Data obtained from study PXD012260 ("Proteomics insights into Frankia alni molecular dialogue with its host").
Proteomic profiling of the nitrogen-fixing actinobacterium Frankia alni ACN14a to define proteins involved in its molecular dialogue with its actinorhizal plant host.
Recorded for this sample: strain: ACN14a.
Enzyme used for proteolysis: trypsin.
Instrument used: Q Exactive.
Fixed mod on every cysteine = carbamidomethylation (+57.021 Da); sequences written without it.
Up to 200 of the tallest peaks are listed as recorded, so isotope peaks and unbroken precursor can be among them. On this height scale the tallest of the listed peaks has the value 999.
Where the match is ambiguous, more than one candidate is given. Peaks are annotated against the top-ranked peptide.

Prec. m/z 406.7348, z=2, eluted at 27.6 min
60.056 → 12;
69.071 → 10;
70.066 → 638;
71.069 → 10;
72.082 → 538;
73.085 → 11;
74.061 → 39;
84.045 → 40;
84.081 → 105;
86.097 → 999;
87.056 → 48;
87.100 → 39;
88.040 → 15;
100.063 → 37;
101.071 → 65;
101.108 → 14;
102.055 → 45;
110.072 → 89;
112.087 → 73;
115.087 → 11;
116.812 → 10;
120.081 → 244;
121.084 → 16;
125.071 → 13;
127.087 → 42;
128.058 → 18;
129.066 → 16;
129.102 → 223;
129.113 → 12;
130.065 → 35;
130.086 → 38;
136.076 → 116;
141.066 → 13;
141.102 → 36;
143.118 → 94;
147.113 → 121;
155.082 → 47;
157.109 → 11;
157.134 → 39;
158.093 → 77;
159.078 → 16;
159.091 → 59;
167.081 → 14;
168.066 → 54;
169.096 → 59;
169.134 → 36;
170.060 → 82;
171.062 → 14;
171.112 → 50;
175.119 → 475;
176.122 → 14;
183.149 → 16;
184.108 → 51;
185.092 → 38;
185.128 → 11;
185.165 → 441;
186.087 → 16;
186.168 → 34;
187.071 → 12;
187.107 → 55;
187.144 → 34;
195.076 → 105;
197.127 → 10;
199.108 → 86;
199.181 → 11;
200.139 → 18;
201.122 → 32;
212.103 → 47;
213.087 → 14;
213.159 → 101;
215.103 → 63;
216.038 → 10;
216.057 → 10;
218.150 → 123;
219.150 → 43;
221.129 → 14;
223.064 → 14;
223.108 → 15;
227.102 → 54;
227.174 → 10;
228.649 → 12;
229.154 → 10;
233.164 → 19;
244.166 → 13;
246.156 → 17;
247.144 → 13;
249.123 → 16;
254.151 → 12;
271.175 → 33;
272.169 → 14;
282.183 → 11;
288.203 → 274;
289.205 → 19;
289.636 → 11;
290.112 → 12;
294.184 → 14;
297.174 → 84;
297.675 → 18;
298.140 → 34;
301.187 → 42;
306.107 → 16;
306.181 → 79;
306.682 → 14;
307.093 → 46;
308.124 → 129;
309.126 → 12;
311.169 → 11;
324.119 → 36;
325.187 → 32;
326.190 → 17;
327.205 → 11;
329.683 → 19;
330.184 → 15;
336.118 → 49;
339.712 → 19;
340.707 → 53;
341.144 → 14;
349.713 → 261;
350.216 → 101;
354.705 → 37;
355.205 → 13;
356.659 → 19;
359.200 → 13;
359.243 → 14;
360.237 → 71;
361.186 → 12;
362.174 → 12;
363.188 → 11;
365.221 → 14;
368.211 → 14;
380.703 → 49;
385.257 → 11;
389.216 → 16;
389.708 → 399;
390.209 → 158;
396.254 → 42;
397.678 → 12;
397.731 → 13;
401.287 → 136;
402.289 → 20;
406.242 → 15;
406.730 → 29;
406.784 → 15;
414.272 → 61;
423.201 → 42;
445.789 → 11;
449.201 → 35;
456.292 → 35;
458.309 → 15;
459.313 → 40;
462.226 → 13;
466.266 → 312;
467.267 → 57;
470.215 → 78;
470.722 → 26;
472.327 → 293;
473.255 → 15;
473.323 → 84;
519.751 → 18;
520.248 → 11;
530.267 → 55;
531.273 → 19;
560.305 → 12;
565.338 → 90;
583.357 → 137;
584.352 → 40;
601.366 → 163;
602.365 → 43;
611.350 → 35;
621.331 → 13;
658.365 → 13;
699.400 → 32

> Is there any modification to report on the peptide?
No, none to report.

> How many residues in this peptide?
The peptide has 7 residues.

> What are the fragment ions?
{"70.066": "immonium P", "71.069": "immonium P 13C", "84.045": "immonium E-H2O", "86.097": "immonium L/I", "87.056": "a1", "87.100": "immonium L/I 13C", "102.055": "immonium E", "112.087": "immonium R-NH3", "129.113": "immonium R", "157.109": "y1-H2O", "157.134": "internal AL-CO", "158.093": "y1-NH3", "175.119": "y1", "176.122": "y1 13C", "184.108": "a2", "185.128": "internal AL", "195.076": "b2-NH3", "199.108": "internal PE-CO", "199.181": "internal LI-CO", "212.103": "b2", "227.102": "internal PE", "227.174": "internal LI", "271.175": "y2-NH3", "288.203": "y2", "289.205": "y2 13C", "298.140": "internal PEA", "301.187": "y5++", "324.119": "b3-NH3", "340.707": "y6-H2O++", "341.144": "b3", "349.713": "y6++", "350.216": "y6++ 13C", "397.731": "precursor-H2O++", "401.287": "y3", "402.289": "y3 13C", "472.327": "y4", "583.357": "y5-H2O", "601.366": "y5", "602.365": "y5 13C"}

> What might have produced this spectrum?
NPEALIR, 0.99

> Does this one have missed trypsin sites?
No missed cleavages.

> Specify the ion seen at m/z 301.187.
m/z 301.187: y5++, the last 5 residues (EALIR), charge 2+.